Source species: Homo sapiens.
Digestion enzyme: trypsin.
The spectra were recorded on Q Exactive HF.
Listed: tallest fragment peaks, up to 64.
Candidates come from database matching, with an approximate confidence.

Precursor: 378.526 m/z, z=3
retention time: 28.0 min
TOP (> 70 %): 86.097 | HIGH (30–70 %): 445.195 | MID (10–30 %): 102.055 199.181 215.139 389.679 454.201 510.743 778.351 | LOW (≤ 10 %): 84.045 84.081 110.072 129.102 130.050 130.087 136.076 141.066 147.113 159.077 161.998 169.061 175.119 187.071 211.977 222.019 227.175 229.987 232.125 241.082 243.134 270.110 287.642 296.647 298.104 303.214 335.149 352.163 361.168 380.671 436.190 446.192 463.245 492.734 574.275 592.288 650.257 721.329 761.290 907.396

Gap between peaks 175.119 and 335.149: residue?
A difference of 160.030 is observed; it matches cysteine (C) with carbamidomethylation, residue mass 160.031.

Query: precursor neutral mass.
Using (m/z − 1.00728) × 3, the mass is 1132.556 Da.

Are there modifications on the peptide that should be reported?
Yes; carbamidomethylation on C8.

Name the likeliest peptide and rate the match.
ILQDDLTC(+57.02)R
Confidence in the match: good, 95%

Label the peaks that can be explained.
84.045: imm(Q-NH3)
86.097: imm(L/I)
175.119: y1
199.181: a2
215.139: internal LT
227.175: b2
335.149: y2
445.195: y7-H2O++
454.201: y7++
510.743: y8++
907.396: y7

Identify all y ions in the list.
y1, y2, y7 and y8.